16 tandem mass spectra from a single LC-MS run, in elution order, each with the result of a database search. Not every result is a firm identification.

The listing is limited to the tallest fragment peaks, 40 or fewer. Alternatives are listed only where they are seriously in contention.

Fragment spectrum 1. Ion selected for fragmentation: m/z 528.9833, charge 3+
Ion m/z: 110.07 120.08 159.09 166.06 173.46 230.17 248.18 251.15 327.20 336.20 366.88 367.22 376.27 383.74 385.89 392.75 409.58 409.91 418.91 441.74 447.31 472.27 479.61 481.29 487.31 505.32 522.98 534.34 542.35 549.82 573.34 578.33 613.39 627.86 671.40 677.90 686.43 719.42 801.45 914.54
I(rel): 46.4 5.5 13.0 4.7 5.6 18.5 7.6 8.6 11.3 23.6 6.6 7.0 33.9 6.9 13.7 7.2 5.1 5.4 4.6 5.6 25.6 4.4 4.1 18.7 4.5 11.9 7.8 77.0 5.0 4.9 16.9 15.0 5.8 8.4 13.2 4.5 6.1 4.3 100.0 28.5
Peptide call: [TMT6plex]-TLEIDIHSAK[TMT6plex] 0.99
Precursor neutral mass: 1583.928 Da
Peptide ends: one end was not made by the enzyme
Order not shown by the fragments: L2-E3
Assignments: 110.07 (H immonium); 230.17 (whole tag); 251.15 (internal-IH); 327.20 (y4-18^2); 336.20 (y4^2); 376.27 (y1); 383.74 (y5-18^2); 392.75 (y5^2); 418.91 (y9^3); 447.31 (y2); 522.98 (parent-18^3); 534.34 (y3); 573.34 (b3); 627.86 (y9^2); 671.40 (y4); 686.43 (b4); 801.45 (b5); 914.54 (b6)

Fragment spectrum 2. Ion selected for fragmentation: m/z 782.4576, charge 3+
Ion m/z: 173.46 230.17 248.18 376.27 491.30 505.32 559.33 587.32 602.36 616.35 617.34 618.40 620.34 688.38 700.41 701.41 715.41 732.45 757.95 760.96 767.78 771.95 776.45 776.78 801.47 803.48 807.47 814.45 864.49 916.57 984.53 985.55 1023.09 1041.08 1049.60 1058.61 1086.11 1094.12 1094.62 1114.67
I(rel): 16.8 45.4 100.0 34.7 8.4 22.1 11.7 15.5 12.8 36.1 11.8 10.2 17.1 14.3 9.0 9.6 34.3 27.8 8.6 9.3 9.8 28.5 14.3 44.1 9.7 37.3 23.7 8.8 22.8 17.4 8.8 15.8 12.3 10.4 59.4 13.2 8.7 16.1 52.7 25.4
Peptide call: [TMT6plex]-RAASTQALSNPTLANIEK[TMT6plex] isolated at M+2 0.90
Precursor neutral mass: 2344.351 Da (M+2 peak)
Order not shown by the fragments: R1-N10, P11-T12
Assignments: 230.17 (whole tag); 376.27 (y1); 505.32 (y2); 618.40 (y3); 732.45 (y4); 803.48 (y5); 916.57 (y6); 984.53 (b17^2); 1114.67 (y8)

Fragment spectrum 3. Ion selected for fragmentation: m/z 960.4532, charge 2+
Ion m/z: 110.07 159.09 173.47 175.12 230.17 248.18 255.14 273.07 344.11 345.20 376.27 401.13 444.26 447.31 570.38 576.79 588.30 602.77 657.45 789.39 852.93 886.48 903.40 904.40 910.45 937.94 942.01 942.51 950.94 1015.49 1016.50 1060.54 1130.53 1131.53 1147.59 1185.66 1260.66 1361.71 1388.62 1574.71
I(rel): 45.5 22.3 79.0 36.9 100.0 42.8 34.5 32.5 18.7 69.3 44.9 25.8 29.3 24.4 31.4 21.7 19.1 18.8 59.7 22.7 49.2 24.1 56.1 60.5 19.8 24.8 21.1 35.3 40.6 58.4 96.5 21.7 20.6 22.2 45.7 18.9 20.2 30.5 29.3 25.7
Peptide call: [TMT6plex]-DWGAEDGWGAAETAPR isolated at M+2 0.90
Precursor neutral mass: 1918.892 Da (M+2 peak)
Order not shown by the fragments: W2-G3, A4-E5, G7-E12, T13-P15
Assignments: 159.09 (W immonium); 175.12 (y1); 230.17 (whole tag); 255.14 (y2-17); 345.20 (b1); 444.26 (y4); 588.30 (b3); 903.40 (b6); 904.40 (b6 isotope); 950.94 (parent-17^2); 1015.49 (y10); 1016.50 (y10 isotope); 1130.53 (y11); 1131.53 (y11 isotope)

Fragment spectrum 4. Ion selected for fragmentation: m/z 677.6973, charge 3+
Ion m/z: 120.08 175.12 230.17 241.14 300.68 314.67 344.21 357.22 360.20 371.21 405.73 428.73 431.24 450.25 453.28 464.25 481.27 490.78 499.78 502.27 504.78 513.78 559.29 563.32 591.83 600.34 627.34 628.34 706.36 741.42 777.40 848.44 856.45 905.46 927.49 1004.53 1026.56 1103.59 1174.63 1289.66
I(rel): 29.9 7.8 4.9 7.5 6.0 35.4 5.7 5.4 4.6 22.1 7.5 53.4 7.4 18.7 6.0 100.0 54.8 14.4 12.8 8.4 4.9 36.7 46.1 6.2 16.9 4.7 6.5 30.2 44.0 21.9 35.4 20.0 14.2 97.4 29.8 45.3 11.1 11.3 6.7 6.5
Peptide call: [TMT6plex]-NHFLN[Deamidated]AVVGAAFGAAGQR isolated at M+1 0.90
Precursor neutral mass: 2030.070 Da (M+1 peak)
Order not shown by the fragments: G16-Q17
Assignments: 120.08 (F immonium); 175.12 (y1); 230.17 (whole tag); 241.14 (b2^2); 314.67 (b3^2); 344.21 (b1); 360.20 (y3); 371.21 (b4^2); 428.73 (b5^2); 431.24 (y4); 453.28 (a2); 464.25 (b6^2); 481.27 (b2); 502.27 (y5); 504.78 (b7-18^2); 513.78 (b7^2); 559.29 (y6); 563.32 (b8^2); 591.83 (b9^2); 600.34 (a3); 627.34 (b10^2); 628.34 (b3); 706.36 (y7); 741.42 (b4); 777.40 (y8); 848.44 (y9); 856.45 (b5); 905.46 (y10); 927.49 (b6); 1004.53 (y11); 1026.56 (b7); 1103.59 (y12); 1174.63 (y13); 1289.66 (y14)

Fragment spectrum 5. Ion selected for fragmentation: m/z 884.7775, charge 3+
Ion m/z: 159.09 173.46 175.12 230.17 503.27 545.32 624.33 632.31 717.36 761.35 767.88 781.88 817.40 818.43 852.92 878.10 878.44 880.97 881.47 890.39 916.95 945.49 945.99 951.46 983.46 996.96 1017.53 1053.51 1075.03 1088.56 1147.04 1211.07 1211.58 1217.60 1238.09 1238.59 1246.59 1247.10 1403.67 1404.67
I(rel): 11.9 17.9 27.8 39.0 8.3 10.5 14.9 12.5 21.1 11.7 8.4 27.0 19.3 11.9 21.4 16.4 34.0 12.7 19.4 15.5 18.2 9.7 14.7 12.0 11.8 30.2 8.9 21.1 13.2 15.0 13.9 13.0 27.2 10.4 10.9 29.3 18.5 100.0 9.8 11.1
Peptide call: [TMT6plex]-GSEEEEK[TMT6plex]GEEAAQC[Carbamidomethyl]IWLAR isolated at M+2 0.99
Precursor neutral mass: 2651.311 Da (M+2 peak)
Order not shown by the fragments: G1-E3, G8-E9, W16-A18
Assignments: 159.09 (W immonium); 175.12 (y1); 230.17 (whole tag); 503.27 (b3); 545.32 (y4); 624.33 (b7^2); 632.31 (b4); 717.36 (b9^2); 761.35 (b5); 781.88 (b10^2); 817.40 (b11^2); 818.43 (y6); 852.92 (b12^2); 878.10 (parent-18^3); 878.44 (parent-17^3); 880.97 (y13^2); 881.47 (y13^2 isotope); 890.39 (b6); 916.95 (b13^2); 945.49 (y14^2); 945.99 (y14^2 isotope); 996.96 (b14^2); 1017.53 (y8); 1053.51 (b15^2); 1088.56 (y9); 1217.60 (y10); 1403.67 (y12); 1404.67 (y12 isotope)

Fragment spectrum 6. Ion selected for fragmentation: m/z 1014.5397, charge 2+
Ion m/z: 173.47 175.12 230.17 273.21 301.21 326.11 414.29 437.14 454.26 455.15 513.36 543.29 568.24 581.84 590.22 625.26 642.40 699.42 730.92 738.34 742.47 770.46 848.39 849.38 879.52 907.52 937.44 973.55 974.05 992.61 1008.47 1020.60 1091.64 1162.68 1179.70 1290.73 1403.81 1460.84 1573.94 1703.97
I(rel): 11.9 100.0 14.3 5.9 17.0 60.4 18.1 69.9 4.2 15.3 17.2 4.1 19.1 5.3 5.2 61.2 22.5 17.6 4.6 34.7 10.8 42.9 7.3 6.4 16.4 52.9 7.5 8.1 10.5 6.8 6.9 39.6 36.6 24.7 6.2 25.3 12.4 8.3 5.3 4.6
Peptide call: [TMT6plex]-ALVEGAHLAAQLGLEC[Trioxidation]R 0.90
Precursor neutral mass: 2027.065 Da
Order not shown by the fragments: none
Assignments: 175.12 (y1); 230.17 (whole tag); 273.21 (a1); 301.21 (b1); 326.11 (y2); 414.29 (b2); 437.14 (y3-18); 455.15 (y3); 513.36 (b3); 568.24 (y4); 581.84 (b10^2); 625.26 (y5); 642.40 (b4); 699.42 (b5); 730.92 (b13^2); 738.34 (y6); 742.47 (a6); 770.46 (b6); 848.39 (y7-18); 849.38 (y7-17); 879.52 (a7); 907.52 (b7); 937.44 (y8); 1008.47 (y9); 1020.60 (b8); 1091.64 (b9); 1162.68 (b10); 1290.73 (b11); 1403.81 (b12); 1460.84 (b13)

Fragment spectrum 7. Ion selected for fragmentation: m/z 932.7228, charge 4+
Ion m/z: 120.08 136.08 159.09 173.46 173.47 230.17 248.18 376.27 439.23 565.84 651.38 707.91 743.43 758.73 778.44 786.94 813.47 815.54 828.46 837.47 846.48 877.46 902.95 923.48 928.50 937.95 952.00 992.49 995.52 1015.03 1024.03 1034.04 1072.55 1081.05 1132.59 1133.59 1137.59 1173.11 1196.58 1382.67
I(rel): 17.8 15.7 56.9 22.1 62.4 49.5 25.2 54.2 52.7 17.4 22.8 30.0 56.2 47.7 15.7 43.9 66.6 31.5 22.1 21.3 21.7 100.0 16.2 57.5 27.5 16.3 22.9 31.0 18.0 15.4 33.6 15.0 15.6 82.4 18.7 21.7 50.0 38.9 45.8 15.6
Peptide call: [TMT6plex]-IK[TMT6plex]DWEGINASTGDGSGNLAWGFDPEQM[Oxidation]K[TMT6plex] isolated at M+1 0.99
Precursor neutral mass: 3726.862 Da (M+1 peak)
Order not shown by the fragments: I1-D3, W4-E5, G6-N8, G12-D13, G21-F22, P24-M27
Assignments: 120.08 (F immonium); 159.09 (W immonium); 230.17 (whole tag); 376.27 (y1); 439.23 (y5^2); 565.84 (b5^2); 707.91 (b8^2); 743.43 (b9^2); 786.94 (b10^2); 813.47 (y5-64); 815.54 (b3); 828.46 (b11-18^2); 837.47 (b11^2); 877.46 (y5); 923.48 (b13^2); 928.50 (y6-64); 952.00 (b14^2); 992.49 (y6); 995.52 (b15^2); 1015.03 (b16-18^2); 1024.03 (b16^2); 1081.05 (b17^2); 1132.59 (y8-64); 1133.59 (y8-64 isotope); 1137.59 (b18^2); 1173.11 (b19^2); 1196.58 (y8); 1382.67 (y9)

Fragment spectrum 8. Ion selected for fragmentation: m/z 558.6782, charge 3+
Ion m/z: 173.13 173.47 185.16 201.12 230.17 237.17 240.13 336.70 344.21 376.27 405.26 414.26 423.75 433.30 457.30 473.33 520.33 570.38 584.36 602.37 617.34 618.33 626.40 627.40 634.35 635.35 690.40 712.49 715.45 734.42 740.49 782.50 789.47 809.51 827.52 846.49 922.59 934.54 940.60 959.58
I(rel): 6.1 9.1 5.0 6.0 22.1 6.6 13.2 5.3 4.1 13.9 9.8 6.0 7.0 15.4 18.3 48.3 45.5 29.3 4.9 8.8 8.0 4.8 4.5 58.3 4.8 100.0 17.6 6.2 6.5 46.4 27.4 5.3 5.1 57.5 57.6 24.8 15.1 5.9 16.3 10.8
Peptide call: unknown
Precursor neutral mass: 1673.013 Da

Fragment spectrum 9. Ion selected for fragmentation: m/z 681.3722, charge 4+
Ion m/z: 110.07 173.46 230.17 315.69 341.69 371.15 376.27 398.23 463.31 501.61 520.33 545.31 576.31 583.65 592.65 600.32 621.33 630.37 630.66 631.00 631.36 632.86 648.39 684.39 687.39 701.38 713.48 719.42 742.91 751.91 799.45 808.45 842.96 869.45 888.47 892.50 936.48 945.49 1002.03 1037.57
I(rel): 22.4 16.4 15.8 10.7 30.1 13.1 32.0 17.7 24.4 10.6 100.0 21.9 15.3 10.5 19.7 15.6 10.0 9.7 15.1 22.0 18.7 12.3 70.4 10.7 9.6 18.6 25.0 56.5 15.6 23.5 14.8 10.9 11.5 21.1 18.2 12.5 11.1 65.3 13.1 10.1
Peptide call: [TMT6plex]-LSDHLLENLHTLC[Carbamidomethyl]NIAQGSK[TMT6plex] isolated at M+1 0.99
Precursor neutral mass: 2721.460 Da (M+1 peak)
Order not shown by the fragments: L1-D3, L6-N8
Assignments: 110.07 (H immonium); 230.17 (whole tag); 315.69 (y4-18^2); 341.69 (b4^2); 376.27 (y1); 398.23 (b5^2); 463.31 (y2); 501.61 (b11^3); 520.33 (y3); 545.31 (b3); 576.31 (b8^2); 592.65 (b13^3); 630.37 (y4-18); 630.66 (b14^3); 631.00 (b14^3 isotope); 631.36 (y4-17); 632.86 (b9^2); 648.39 (y4); 701.38 (b10^2); 719.42 (y5); 742.91 (b11-18^2); 751.91 (b11^2); 799.45 (b12-18^2); 808.45 (b12^2); 888.47 (b13^2); 936.48 (b14-18^2); 945.49 (b14^2); 1002.03 (b15^2)

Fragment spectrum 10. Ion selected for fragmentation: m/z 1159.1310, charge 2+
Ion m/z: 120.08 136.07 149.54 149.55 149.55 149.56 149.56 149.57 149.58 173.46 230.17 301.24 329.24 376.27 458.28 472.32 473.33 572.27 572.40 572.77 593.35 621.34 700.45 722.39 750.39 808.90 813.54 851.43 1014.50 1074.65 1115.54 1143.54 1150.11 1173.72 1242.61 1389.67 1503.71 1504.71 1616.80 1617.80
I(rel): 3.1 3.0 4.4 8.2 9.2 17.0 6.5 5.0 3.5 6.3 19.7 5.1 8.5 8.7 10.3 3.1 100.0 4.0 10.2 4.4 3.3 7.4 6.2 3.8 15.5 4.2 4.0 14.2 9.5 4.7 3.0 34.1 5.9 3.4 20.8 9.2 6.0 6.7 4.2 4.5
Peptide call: [TMT6plex]-VEYETYEVFNLQVPK[TMT6plex] isolated at M+1 0.99
Precursor neutral mass: 2316.247 Da (M+1 peak)
Order not shown by the fragments: none
Assignments: 120.08 (F immonium); 136.07 (Y immonium); 230.17 (whole tag); 301.24 (a1); 329.24 (b1); 376.27 (y1); 458.28 (b2); 473.33 (y2); 572.40 (y3); 593.35 (a3); 621.34 (b3); 700.45 (y4); 722.39 (a4); 750.39 (b4); 813.54 (y5); 851.43 (b5); 1014.50 (b6); 1074.65 (y7); 1115.54 (a7); 1143.54 (b7); 1150.11 (parent-17^2); 1173.72 (y8); 1242.61 (b8); 1389.67 (b9); 1503.71 (b10); 1504.71 (b10 isotope); 1616.80 (b11); 1617.80 (b11 isotope)

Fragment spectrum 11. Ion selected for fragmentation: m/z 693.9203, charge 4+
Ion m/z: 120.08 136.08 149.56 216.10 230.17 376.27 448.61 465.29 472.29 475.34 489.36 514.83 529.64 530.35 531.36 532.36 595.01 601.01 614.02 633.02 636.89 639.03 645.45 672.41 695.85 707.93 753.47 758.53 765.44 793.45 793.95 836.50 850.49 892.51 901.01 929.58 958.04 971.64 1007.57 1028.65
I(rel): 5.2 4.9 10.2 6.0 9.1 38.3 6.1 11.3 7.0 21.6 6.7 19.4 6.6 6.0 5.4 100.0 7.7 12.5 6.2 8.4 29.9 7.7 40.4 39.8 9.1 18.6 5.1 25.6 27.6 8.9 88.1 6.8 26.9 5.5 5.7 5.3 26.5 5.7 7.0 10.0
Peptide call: [TMT6plex]-K[TMT6plex]GGLDVPFAADGLTGGVLLGVK[TMT6plex] isolated at M+1 0.99
Precursor neutral mass: 2771.652 Da (M+1 peak)
Order not shown by the fragments: K1-D5, P7-F8
Assignments: 120.08 (F immonium); 216.10 (internal-TGG); 230.17 (whole tag); 376.27 (y1); 465.29 (b5^2); 475.34 (y2); 514.83 (b6^2); 532.36 (y3); 636.89 (b8^2); 645.45 (y4); 672.41 (b9^2); 707.93 (b10^2); 758.53 (y5); 765.44 (b11^2); 793.95 (b12^2); 850.49 (b13^2); 901.01 (b14^2); 929.58 (b5); 958.04 (b16^2); 971.64 (y8); 1007.57 (b17^2); 1028.65 (b6)

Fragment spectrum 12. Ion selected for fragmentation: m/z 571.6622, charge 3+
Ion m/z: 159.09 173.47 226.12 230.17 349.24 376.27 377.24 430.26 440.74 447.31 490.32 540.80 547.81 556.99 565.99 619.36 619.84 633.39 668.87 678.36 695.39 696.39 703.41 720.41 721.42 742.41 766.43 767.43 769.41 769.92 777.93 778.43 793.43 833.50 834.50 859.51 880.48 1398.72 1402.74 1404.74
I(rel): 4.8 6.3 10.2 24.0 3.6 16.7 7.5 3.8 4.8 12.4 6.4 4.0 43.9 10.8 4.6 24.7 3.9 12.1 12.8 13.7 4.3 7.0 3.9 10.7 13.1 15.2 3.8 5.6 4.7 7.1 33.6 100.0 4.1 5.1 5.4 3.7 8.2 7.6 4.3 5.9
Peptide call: no confident match
Precursor neutral mass: 1711.965 Da

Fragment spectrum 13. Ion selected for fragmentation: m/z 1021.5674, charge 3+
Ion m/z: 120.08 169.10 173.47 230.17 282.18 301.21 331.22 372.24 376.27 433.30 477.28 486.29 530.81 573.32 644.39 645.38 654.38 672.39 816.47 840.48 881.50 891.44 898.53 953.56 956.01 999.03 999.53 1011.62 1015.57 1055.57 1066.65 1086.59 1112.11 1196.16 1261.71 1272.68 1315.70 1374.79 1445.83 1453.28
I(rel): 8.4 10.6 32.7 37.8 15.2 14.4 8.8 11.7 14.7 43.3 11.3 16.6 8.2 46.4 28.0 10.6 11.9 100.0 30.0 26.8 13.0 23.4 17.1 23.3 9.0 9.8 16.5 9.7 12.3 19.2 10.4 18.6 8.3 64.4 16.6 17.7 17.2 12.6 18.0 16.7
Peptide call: [TMT6plex]-AANSVPAILSYN[Deamidated]SVALSYLPRPDGK[TMT6plex] 0.95
Precursor neutral mass: 3061.680 Da
Order not shown by the fragments: P6-A7, S10-N12, S13-V14, S17-Y18, P20-R21, P22-D23
Assignments: 169.10 (internal-PA); 230.17 (whole tag); 282.18 (internal-PAI); 301.21 (b1); 372.24 (b2); 376.27 (y1); 433.30 (y2); 486.29 (b3); 573.32 (b4); 644.39 (a5); 645.38 (y4); 654.38 (b5-18); 672.39 (b5); 816.47 (y13^2); 840.48 (b7); 881.50 (y6-17); 898.53 (y6); 953.56 (b8); 999.03 (y16^2); 999.53 (y16^2 isotope); 1011.62 (y7); 1015.57 (parent-18^3); 1055.57 (y17^2); 1066.65 (b9); 1112.11 (y18^2); 1196.16 (y20^2); 1261.71 (y9); 1315.70 (b23^2); 1374.79 (y10); 1445.83 (y11)

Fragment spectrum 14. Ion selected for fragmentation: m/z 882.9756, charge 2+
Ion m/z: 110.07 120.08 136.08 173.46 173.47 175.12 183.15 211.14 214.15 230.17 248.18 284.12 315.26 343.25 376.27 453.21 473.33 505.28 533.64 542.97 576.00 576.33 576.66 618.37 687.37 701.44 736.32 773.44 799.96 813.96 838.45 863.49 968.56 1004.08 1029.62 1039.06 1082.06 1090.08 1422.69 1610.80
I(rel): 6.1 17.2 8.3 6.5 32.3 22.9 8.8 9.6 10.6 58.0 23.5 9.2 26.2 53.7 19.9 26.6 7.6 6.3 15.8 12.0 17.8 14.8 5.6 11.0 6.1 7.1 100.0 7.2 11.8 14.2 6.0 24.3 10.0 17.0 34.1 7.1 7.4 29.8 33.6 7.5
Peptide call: [TMT6plex]-LPLTFIDPADYDR 0.35
Precursor neutral mass: 1763.937 Da
Assignments: 120.08 (F immonium); 136.08 (Y immonium); 175.12 (y1); 183.15 (internal-PL-28); 211.14 (internal-PL); 230.17 (whole tag); 284.12 (internal-DPA); 315.26 (a1); 343.25 (b1); 453.21 (y3); 687.37 (internal-PLTFID); 736.32 (y6); 1029.62 (b7); 1422.69 (y12)

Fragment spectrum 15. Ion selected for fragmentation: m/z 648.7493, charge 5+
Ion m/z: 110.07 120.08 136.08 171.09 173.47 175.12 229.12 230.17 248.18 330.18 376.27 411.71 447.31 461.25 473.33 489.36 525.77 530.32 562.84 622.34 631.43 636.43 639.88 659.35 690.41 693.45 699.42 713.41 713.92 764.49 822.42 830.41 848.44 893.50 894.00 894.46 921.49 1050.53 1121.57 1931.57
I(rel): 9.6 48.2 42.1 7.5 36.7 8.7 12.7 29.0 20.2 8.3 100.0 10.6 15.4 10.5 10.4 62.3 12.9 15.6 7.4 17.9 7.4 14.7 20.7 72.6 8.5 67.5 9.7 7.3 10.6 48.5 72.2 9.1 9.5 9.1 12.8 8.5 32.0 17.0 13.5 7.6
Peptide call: [TMT6plex]-TAQEYVEASEGELPSLVAGSNIAGFLK[TMT6plex] isolated at M+1 0.85 or [TMT6plex]-TAQEYVEASEGELPSLVAGSN[Deamidated]IAGFLK[TMT6plex] 0.05
Deamidation and a 13C precursor both add about 1 Da.
Precursor neutral mass: 3238.710 Da (M+1 peak)
Order not shown by the fragments: T1-Q3, S9-I22
Assignments, taking the likeliest candidate: 120.08 (F immonium); 136.08 (Y immonium); 229.12 (internal-VE); 230.17 (whole tag); 376.27 (y1); 489.36 (y2); 530.32 (b3); 636.43 (y3); 659.35 (b4); 693.45 (y4); 764.49 (y5); 822.42 (b5); 921.49 (b6); 1050.53 (b7); 1121.57 (b8)

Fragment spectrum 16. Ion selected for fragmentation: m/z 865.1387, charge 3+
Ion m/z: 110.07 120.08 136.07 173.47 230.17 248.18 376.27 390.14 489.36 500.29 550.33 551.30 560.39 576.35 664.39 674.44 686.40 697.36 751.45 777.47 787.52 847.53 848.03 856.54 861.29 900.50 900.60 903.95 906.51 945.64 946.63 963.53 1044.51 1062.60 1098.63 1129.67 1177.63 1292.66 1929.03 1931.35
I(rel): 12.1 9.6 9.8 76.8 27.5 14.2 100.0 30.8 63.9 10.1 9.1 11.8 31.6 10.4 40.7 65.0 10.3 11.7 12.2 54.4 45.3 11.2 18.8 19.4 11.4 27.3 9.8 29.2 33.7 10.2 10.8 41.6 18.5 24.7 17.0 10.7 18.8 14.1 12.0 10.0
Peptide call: [TMT6plex]-YASIIEGVN[Deamidated]DTADNLLNAIK[TMT6plex] 0.99
Precursor neutral mass: 2592.394 Da
Order not shown by the fragments: Y1-S3, T11-A12, D13-N14
Assignments: 136.07 (Y immonium); 230.17 (whole tag); 376.27 (y1); 489.36 (y2); 551.30 (b3); 560.39 (y3); 664.39 (b4); 674.44 (y4); 777.47 (b5); 787.52 (y5); 900.60 (y6); 906.51 (b6); 963.53 (b7); 1062.60 (b8); 1129.67 (y8); 1177.63 (b9); 1292.66 (b10)

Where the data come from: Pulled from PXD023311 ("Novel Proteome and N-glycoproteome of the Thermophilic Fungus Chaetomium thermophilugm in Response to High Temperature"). Organism of origin: Thermochaetoides thermophila. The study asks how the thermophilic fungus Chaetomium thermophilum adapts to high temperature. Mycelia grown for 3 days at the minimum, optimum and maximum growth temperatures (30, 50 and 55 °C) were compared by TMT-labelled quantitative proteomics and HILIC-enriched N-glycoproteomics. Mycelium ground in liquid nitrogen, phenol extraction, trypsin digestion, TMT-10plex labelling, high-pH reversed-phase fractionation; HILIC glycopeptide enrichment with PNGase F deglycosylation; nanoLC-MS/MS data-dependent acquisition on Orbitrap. Recorded for this sample: strain: CGMCC 3.17990; material: mycelium; medium: CCM medium; time: 3 days growth; temperature: 30, 50 and 55 °C mixed in one TMT set; fraction: 2. For digestion, trypsin was used. Peptides were fragmented with HCD and the spectra were recorded on Q Exactive Plus.